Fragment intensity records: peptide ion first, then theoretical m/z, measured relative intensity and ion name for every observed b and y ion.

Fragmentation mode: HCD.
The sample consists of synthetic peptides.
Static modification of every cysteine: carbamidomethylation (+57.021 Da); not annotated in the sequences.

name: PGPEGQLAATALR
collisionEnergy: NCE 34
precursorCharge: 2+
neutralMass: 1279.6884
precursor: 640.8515
data:
  155.081: 254  # b2
  175.119: 247  # y1
  252.134: 39  # b3
  288.203: 40  # y2
  359.240: 47  # y3
  381.177: 247  # b4
  438.198: 46  # b5
  460.288: 130  # y4
  531.325: 307  # y5
  563.814: 542  # y11++
  566.257: 79  # b6
  592.325: 216  # y12++
  602.362: 665  # y6
  679.341: 53  # b7
  715.446: 567  # y7
  750.378: 37  # b8
  821.415: 40  # b9
  843.505: 207  # y8
  900.526: 999  # y9
  1029.569: 359  # y10
  1126.621: 172  # y11
  1183.643: 437  # y12

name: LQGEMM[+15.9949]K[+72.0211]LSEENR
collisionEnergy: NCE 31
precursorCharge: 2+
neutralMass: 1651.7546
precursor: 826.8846
data:
  175.119: 350  # y1
  242.150: 438  # b2
  289.162: 275  # y2
  299.171: 146  # b3
  418.204: 224  # y3
  428.214: 120  # b4
  474.243: 13  # y7++
  510.249: 7  # b8++
  547.247: 196  # y4
  547.761: 91  # y8++
  559.254: 41  # b5
  613.281: 169  # y9++
  634.279: 999  # y5
  706.313: 30  # y11++
  747.363: 551  # y6
  770.343: 81  # y12++
  906.406: 42  # b7
  947.479: 352  # y7
  1094.515: 212  # y8
  1225.555: 240  # y9
  1354.598: 57  # y10
  1411.619: 390  # y11
  1539.678: 5  # y12

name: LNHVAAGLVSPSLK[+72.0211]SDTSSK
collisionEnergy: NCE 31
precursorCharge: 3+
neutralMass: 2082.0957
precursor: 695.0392
data:
  147.113: 999  # y1
  228.134: 243  # b2
  234.145: 378  # y2
  365.193: 209  # b3
  388.724: 20  # b8++
  464.262: 135  # b4
  469.245: 15  # y8++
  537.251: 89  # y5
  561.288: 733  # y10++
  604.804: 145  # y11++
  630.359: 62  # b13++
  663.357: 330  # b7
  776.441: 406  # b8
  824.400: 410  # y7
  831.446: 27  # b16++
  875.510: 123  # b9
  937.484: 122  # y8
  962.542: 70  # b10
  1024.516: 372  # y9
  1059.595: 12  # b11
  1121.568: 222  # y10
  1146.627: 66  # b12
  1208.600: 276  # y11
  1259.711: 21  # b13
  1307.669: 23  # y12

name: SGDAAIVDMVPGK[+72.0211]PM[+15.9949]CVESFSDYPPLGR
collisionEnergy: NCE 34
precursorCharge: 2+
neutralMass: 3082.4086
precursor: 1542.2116
data:
  175.119: 135  # y1
  260.088: 202  # b3
  331.125: 145  # b4
  402.162: 999  # b5
  442.277: 146  # y4
  515.246: 510  # b6
  539.330: 836  # y5
  614.314: 155  # b7
  702.393: 963  # y6
  729.341: 275  # b8
  860.382: 200  # b9
  1138.553: 241  # y10

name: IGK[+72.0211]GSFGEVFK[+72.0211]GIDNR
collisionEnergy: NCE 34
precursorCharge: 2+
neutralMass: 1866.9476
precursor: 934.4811
data:
  171.113: 86  # b2
  175.119: 253  # y1
  289.162: 990  # y2
  371.229: 458  # b3
  404.189: 236  # y3
  428.250: 56  # b4
  474.245: 36  # b9++
  515.282: 29  # b5
  517.273: 77  # y4
  574.294: 657  # y5
  575.299: 140  # y9++
  662.351: 23  # b6
  774.410: 412  # y6
  921.479: 768  # y7
  1020.547: 476  # y8
  1149.590: 235  # y9
  1206.611: 999  # y10
  1351.689: 26  # b12
  1353.680: 538  # y11
  1440.712: 344  # y12
  1497.733: 783  # y13
  1754.871: 31  # y15

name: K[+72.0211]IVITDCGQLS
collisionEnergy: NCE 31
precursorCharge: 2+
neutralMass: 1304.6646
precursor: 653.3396
data:
  106.050: 70  # y1
  219.134: 721  # y2
  314.207: 894  # b2
  347.193: 65  # y3
  371.721: 68  # b6++
  413.276: 999  # b3
  480.247: 30  # b8++
  526.360: 519  # b4
  564.245: 51  # y5
  600.818: 135  # b10++
  627.408: 284  # b5
  742.435: 418  # b6
  959.487: 111  # b8

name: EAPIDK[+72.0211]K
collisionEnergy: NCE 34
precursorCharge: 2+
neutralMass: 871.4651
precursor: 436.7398
data:
  147.113: 165  # y1
  201.087: 80  # b2
  298.140: 13  # b3
  336.700: 866  # y5++
  347.229: 999  # y2
  372.219: 18  # y6++
  411.224: 12  # b4
  462.256: 771  # y3
  575.340: 702  # y4
  672.393: 484  # y5
  743.430: 17  # y6

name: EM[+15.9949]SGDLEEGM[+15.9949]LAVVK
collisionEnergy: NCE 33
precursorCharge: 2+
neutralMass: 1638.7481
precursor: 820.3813
data:
  147.113: 638  # y1
  246.181: 740  # y2
  277.085: 606  # b2
  345.250: 516  # y3
  364.117: 141  # b3
  416.287: 553  # y4
  529.371: 299  # y5
  536.166: 74  # b5
  649.250: 62  # b6
  676.406: 62  # y6
  682.342: 81  # y13++
  733.428: 668  # y7
  778.292: 41  # b7
  862.470: 866  # y8
  991.513: 999  # y9
  1104.597: 506  # y10
  1111.392: 54  # b10
  1219.624: 201  # y11
  1276.645: 218  # y12
  1363.677: 559  # y13

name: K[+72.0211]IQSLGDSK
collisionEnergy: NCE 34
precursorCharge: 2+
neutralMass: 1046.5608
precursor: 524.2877
data:
  147.113: 150  # y1
  234.145: 845  # y2
  260.142: 8  # y5++
  314.207: 439  # b2
  349.172: 104  # y3
  406.193: 438  # y4
  442.266: 185  # b3
  519.277: 297  # y5
  529.298: 55  # b4
  606.309: 745  # y6
  642.382: 6  # b5
  699.404: 12  # b6
  734.368: 999  # y7
  814.430: 15  # b7
  847.452: 445  # y8
  901.463: 7  # b8

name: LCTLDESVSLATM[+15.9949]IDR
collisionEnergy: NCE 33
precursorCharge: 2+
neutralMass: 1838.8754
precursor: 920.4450
data:
  175.119: 999  # y1
  290.146: 175  # y2
  403.230: 138  # y3
  550.265: 83  # y4
  651.313: 307  # y5
  722.350: 438  # y6
  835.434: 257  # y7
  922.466: 947  # y8
  1021.535: 350  # y9
  1108.567: 694  # y10
  1237.609: 324  # y11
  1352.636: 651  # y12
  1465.720: 215  # y13
  1566.768: 311  # y14

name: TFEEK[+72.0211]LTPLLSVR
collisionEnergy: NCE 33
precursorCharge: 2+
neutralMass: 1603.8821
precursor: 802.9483
data:
  175.119: 999  # y1
  249.123: 130  # b2
  361.219: 65  # y3
  378.166: 51  # b3
  684.440: 319  # y6
  707.325: 63  # b5
  752.424: 64  # y12++
  785.488: 302  # y7
  820.409: 126  # b6
  898.572: 320  # y8
  1098.688: 152  # y9
  1356.773: 100  # y11

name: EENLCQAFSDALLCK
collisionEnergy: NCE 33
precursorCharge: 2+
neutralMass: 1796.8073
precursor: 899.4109
data:
  147.113: 999  # y1
  259.092: 444  # b2
  307.143: 981  # y2
  373.135: 554  # b3
  420.228: 503  # y3
  533.312: 162  # y4
  604.349: 216  # y5
  719.376: 174  # y6
  806.408: 328  # y7
  953.476: 413  # y8
  1024.513: 285  # y9